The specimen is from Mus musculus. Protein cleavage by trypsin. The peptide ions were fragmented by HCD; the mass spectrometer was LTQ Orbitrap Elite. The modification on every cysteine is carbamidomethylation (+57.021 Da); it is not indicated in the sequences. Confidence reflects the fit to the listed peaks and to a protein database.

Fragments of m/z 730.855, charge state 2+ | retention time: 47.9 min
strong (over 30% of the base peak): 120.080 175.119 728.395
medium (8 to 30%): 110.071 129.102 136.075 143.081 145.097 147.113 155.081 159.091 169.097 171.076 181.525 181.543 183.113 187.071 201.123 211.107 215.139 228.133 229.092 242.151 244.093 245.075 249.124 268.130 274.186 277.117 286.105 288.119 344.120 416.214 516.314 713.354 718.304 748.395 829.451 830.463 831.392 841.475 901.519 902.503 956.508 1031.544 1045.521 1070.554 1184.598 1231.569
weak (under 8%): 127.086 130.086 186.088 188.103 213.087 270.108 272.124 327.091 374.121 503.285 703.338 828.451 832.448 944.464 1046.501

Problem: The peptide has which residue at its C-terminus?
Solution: R = arginine.

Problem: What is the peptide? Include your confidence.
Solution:
#1 FENNDIPDLEVR 0.99

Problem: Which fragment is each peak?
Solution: y1 at 175.119 | y2 at 274.186 | y4 at 516.314 | y6 at 728.395 | y7 at 841.475 | y8 at 956.508 | y9 at 1070.554 | y10 at 1184.598 | b2 at 277.117 | a2 at 249.124 | int NND at 344.120 | F immonium at 120.080